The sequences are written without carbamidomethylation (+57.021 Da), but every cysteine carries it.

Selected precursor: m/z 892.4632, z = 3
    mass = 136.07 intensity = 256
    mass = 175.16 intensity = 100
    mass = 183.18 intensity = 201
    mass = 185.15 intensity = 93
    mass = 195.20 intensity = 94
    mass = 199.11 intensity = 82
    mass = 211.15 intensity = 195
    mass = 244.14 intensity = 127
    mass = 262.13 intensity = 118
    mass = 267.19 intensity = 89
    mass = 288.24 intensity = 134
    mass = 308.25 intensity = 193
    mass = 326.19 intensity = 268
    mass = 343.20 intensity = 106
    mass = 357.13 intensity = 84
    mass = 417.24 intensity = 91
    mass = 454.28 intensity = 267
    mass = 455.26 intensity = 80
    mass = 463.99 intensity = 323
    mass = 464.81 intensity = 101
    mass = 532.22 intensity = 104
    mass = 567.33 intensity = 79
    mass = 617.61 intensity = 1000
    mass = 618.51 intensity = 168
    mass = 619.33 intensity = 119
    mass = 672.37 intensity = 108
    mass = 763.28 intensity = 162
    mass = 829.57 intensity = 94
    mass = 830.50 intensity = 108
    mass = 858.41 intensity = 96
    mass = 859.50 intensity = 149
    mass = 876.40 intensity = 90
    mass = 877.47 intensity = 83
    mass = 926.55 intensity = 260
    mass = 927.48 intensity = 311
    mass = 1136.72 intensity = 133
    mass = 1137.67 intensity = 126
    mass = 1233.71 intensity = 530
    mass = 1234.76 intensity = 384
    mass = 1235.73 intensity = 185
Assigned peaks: 175.16 -> y1 | 244.14 -> b2-H2O | 262.13 -> b2 | 288.24 -> y2 | 417.24 -> y3 | 463.99 -> y8^2+ | 532.22 -> y4 or b4-NH3 | 617.61 -> y11^2+ | 619.33 -> y5 | 763.28 -> b6 | 829.57 -> y7 | 858.41 -> b7-H2O | 859.50 -> b7-NH3 | 876.40 -> b7 | 926.55 -> y8 | 1136.72 -> y10 | 1233.71 -> y11 | 1234.76 -> y11 isotope
Rank 1: M(+15.99)NWTVDIPIDQLPPLPPLSDELR (prob. 0.99)
Mods: oxidation on M1
Calculated mass: 2674.3676 Da
Precursor error: +0.0 ppm
Explained intensity: 55%
Protein: Phospho-2-dehydro-3-deoxyheptonate aldolase AroG (aroG, A0R033)
Taxon: Mycolicibacterium smegmatis
Observed mass: 2674.368 Da
Order taken from the database: M1-N2, W3-D6, P8-L12, P14-L15, P17-L18, S19-D20

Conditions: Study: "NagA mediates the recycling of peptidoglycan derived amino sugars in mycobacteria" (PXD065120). The biological material was derived from Mycolicibacterium smegmatis. The sample was digested using trypsin. Acquisition instrument: Orbitrap Fusion. Fragments were measured at unit resolution, so match them within 0.5 m/z.